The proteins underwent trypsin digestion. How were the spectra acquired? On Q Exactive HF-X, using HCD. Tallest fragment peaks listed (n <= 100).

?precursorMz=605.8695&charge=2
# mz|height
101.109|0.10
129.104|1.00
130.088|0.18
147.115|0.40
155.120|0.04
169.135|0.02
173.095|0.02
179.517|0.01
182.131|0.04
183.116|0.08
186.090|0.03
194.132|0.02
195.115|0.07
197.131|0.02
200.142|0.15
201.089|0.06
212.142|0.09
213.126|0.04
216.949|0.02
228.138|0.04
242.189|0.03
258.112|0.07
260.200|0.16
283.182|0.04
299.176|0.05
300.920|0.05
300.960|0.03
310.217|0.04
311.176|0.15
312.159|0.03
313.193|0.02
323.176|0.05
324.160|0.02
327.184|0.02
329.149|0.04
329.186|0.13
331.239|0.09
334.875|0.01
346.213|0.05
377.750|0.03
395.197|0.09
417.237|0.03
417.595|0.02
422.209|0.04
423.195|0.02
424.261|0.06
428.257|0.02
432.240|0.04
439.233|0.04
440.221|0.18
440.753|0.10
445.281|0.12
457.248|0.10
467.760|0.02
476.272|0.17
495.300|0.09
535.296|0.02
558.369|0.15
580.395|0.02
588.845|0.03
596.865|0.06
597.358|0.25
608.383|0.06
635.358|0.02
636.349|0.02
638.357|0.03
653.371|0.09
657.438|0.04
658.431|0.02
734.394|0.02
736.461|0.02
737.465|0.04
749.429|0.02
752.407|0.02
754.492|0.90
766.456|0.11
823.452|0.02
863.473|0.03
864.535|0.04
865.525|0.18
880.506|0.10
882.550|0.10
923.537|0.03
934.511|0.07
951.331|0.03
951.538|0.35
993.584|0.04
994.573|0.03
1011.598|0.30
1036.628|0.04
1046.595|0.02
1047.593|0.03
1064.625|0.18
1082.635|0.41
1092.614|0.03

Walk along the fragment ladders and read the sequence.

Precursor m/z 605.8695, charge 2+, neutral mass 1209.724 Da.

Reading the y ions from the C-terminus, with water plus a proton (19.018) as the start:
y1 147.115: +128.097 = K
y2 260.200: +113.085 = L/I
y3 331.239: +71.039 = A
y4 445.281: +114.042 = N
y5 558.369: +113.088 = L/I
y6 657.438: +99.069 = V
y7 754.492: +97.054 = P
y8 882.550: +128.058 = Q
y9 1011.598: +129.048 = E
y10 1082.635: +71.037 = A
Intact peptide (MH+) less the final y ion: 128.10 = K

The b series is read from the N-terminus and starts from a proton (1.007):
b2 200.142: +199.135 = a gap that fits A + K (order open)
b3 329.186: +129.044 = E
b4 457.248: +128.062 = Q
b6 653.371: +196.123 = a gap that fits P + V (order open)
b7 766.456: +113.085 = L/I
b8 880.506: +114.050 = N
b9 951.538: +71.032 = A
b10 1064.625: +113.087 = L/I
How far from the last b ion to MH+ minus water? 128.10 = K

The peptide matched here is KAEQPVLNALK; its mass is calculated as 1209.708 Da. The mass differences alone cannot distinguish L from I.

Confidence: confident, 99%
Peak identities: 129.10 y(1)-H2O, 754.49 y(7), 1082.64 y(10), 147.12 y(1), 951.54 b(9), 1011.60 y(9), 597.36 prec-NH3(2+), 1064.63 b(10), 440.22 b(4)-NH3, 130.09 y(1)-NH3, 865.53 y(8)-NH3, 476.27 b(9)(2+), 260.20 y(2), 200.14 b(2), 558.37 y(5), 311.18 b(3)-H2O, 329.19 b(3), 445.28 y(4), 766.46 b(7), 457.25 b(4), 880.51 b(8), 440.75 b(8)(2+), 101.11 a(1), 882.55 y(8), 495.30 internal-PVLNA, 331.24 y(3), 653.37 b(6), 183.12 b(2)-NH3, 258.11 internal-EQ, 934.51 b(9)-NH3, 608.38 internal-PVLNAL, 596.87 prec-H2O(2+), 424.26 internal-PVLN, 201.09 internal-AE, 299.18 internal-LNA, 182.13 b(2)-H2O, 993.58 y(9)-H2O, 737.47 y(7)-NH3, 1036.63 a(10), 439.23 b(4)-H2O, 657.44 y(6), 432.24 b(8)-NH3(2+), 329.15 internal-AEQ, 228.14 internal-LN, 310.22 internal-PVL, 312.16 b(3)-NH3, 377.75 y(7)(2+), 1047.59 b(10)-NH3, 923.54 a(9), 242.19 y(2)-H2O, 863.47 b(8)-NH3, 994.57 y(9)-NH3, 186.09 internal-NA, 428.26 y(4)-NH3, 467.76 b(9)-NH3(2+), 169.14 internal-PV-CO, 636.35 b(6)-NH3, 635.36 b(6)-H2O, 749.43 b(7)-NH3, 197.13 internal-PV, 173.10 internal-AE-CO